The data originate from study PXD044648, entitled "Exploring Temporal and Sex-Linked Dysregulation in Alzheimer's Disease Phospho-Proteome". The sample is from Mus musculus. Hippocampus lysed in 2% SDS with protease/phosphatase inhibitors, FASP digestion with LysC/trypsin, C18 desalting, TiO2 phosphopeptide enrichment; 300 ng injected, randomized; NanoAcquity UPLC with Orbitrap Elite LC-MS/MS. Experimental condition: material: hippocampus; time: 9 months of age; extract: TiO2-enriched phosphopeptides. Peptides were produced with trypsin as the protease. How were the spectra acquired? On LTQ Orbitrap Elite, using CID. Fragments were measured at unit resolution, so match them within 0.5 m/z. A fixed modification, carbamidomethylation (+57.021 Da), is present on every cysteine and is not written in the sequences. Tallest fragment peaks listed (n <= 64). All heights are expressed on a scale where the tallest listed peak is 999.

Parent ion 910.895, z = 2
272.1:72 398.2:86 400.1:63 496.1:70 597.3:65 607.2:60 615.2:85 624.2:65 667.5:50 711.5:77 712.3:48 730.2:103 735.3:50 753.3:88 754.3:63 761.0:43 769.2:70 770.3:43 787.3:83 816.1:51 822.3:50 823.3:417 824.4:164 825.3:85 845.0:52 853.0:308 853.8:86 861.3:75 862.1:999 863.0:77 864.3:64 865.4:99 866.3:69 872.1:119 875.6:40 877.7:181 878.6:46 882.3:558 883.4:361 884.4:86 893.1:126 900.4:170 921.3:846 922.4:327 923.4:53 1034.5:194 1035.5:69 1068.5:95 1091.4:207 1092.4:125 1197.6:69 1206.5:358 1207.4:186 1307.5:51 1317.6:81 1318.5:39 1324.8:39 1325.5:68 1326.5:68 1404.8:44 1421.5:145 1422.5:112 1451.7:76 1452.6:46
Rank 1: GDQVSQNGLPAEQGS[Phospho]PR selected as M+1
Confidence: 90%
Other contenders: T[Phospho]S[Phospho]FQEFLRRPDHK, probability 5%
Chemical formula: C70H115N24O31P
Share of listed intensity explained: 45%
Order not fixed by the main ion series: D2-V4, P10-A11, G14-S15, P16-R17
Assignments, assuming the first: y8 = 921.3; y16^2 = 882.3; y8-98 = 823.3; y8+i = 922.4; y10 = 1091.4; y9 = 1034.5; y14-98 = 1421.5; y10+i = 1092.4; y14-98+i = 1422.5; y6 = 753.3; y4-98 = 398.2; b6 = 615.2; y2 = 272.1; b8-17 = 769.2; y4 = 496.1; y9+i = 1035.5; b6-18 = 597.3; y5 = 624.2; b4 = 400.1; y5-17 = 607.2; b13-17 = 1307.5; y6-18 = 735.3; y12^2 = 667.5; b8-17+i = 770.3; b13 = 1324.8